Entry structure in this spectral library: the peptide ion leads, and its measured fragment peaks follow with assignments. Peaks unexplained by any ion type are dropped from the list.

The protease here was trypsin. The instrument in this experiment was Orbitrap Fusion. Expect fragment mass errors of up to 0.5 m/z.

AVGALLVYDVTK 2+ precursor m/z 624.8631
299.21	20	b4
412.38	33	b5
462.35	34	y4
525.41	75	b6
526.38	25	b6 M+1
589.69	43	y11^2+
615.87	100	precursor-H2O^2+
724.45	87	y6
725.41	26	y6 M+1
837.53	87	y7
838.54	41	y7 M+1
950.66	46	y8
951.64	20	y8 M+1
1078.75	42	y10
1079.72	25	y10 M+1
How sure: 99%